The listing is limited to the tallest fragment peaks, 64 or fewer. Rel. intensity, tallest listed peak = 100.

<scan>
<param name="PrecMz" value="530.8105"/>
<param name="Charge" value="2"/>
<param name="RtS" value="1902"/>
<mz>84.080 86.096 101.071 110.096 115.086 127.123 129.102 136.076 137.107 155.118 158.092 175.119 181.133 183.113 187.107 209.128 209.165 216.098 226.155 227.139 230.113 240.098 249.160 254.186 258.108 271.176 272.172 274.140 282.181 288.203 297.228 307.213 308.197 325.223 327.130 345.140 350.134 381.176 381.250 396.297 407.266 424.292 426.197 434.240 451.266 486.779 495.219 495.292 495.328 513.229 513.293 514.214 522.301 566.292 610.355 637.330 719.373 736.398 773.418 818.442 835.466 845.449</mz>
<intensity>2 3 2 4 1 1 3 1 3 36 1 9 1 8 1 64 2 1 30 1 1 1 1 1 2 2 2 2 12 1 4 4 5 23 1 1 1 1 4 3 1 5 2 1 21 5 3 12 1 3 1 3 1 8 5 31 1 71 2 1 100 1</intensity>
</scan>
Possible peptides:
  (+26.02)-AKVVADYLR (leaning, 80%)
Observed mass: 1059.606 Da
Marked peaks:
  175.119 y1 +R
  288.203 y2 +L
  451.266 y3 +Y
  566.292 y4 +D
  637.330 y5 +A
  736.398 y6 +V
  835.466 y7 +V
  226.155 b2 +(+26.02)-AK
  325.223 b3 +V
  424.292 b4 +V
  495.328 b5 +A
  610.355 b6 +D
  773.418 b7 +Y
  158.092 y1-NH3
  271.176 y2-NH3
  434.240 y3-NH3
  719.373 y6-NH3
  818.442 y7-NH3
  209.128 b2-NH3
  307.213 b3-H2O
  308.197 b3-NH3
  407.266 b4-NH3
  297.228 a3
  396.297 a4
  522.301 precursor-NH3^2
  350.134 int. ADY
  84.080 imm. K-NH3
  86.096 imm. L/I
  136.076 imm. Y

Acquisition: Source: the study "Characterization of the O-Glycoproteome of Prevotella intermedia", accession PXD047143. Organism of origin: Prevotella intermedia ATCC 25611 = DSM 20706. The sample: strain: ATCC 25611. Proteolysis: trypsin. Acquired on Orbitrap Fusion Lumos.